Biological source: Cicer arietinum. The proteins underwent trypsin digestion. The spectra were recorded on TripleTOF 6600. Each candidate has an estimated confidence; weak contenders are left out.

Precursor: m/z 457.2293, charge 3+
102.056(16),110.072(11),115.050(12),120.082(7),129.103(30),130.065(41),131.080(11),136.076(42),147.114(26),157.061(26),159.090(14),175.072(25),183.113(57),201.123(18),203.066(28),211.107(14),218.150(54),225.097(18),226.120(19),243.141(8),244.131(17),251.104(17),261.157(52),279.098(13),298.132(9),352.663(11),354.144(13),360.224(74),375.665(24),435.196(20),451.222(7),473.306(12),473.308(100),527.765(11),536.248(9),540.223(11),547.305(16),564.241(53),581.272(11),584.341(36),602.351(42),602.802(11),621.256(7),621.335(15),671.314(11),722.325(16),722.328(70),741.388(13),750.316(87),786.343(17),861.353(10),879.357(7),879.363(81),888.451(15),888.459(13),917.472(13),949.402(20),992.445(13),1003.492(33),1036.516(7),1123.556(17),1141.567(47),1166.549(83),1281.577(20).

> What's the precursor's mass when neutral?
1368.666 Da, which is the difference m/z − 1.00728 multiplied by 3.

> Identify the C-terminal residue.
Lysine (K)

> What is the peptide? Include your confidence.
EVSHEWELVNK, probability 0.99

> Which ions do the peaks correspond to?
a1 at 102.056, imm H at 110.072, y1-18 at 129.103, y2^2 at 131.080, y1 at 147.114, imm W at 159.090, a2 at 201.123, b2-18 at 211.107, internal-SH at 225.097, y2-17 at 244.131, y2 at 261.157, y3 at 360.224, b6-18^2 at 375.665, b4-18 at 435.196, p-18^3 at 451.222, y4 at 473.308, y8^2 at 527.765, internal-SHEW at 540.223, b5-18 at 564.241, y5-18 at 584.341, y5 at 602.351, b6-18 at 750.316, b7-18 at 879.363, y7 at 917.472, b8-18 at 992.445, y8-18 at 1036.516, y9-18 at 1123.556, y9 at 1141.567

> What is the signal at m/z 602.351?
m/z 602.351 represents y5, namely the last 5 residues (ELVNK), charge 1+.

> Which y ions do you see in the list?
y1, y2, y3, y4, y5, y7, y8 and y9.

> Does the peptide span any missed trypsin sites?
No, none.